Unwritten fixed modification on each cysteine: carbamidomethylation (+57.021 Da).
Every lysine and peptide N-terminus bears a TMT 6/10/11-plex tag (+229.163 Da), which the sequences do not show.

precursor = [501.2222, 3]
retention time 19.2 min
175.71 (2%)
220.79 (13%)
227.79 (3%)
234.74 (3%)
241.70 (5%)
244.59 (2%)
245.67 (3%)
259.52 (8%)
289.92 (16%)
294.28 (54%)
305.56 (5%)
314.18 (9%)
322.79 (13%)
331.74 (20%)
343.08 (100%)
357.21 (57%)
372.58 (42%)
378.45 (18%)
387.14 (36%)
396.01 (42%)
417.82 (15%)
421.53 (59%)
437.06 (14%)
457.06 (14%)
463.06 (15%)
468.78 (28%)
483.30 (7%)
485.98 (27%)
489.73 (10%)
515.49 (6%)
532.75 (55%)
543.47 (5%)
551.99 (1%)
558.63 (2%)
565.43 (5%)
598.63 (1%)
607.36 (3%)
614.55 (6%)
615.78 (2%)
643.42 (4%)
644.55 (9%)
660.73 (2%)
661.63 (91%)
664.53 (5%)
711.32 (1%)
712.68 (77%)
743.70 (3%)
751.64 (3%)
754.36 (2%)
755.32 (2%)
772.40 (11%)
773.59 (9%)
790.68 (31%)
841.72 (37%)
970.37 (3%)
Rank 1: AS(ph)PFEEDQNR
Certainty: confident, 99%
Modifications: phosphorylation on S2; Molecular formula: C57[13C]4H94N16[15N]O25P; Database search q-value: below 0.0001; Order not shown by the fragments: A1-P3, Q8-N9
Fragment assignments:
ion	m/z
b5-H3PO4^2+	372.58
y6^2+	396.01
b5^2+	421.53
b6-H3PO4^2+	437.06
b6^2+	485.98
y4-NH3	515.49
b7^2+	543.47
b3	565.43
b4-H3PO4	614.55
y5-NH3	644.55
y5	661.63
b9^2+	664.53
b4	712.68
b5-H3PO4	743.70
y6	790.68
b5	841.72

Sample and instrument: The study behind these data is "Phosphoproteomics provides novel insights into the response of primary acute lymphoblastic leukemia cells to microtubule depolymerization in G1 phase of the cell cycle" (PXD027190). Species of origin: Homo sapiens. The peptides result from digestion with trypsin. Spectra from Orbitrap Fusion Lumos. The fragment scans are low resolution (about ±0.5 m/z).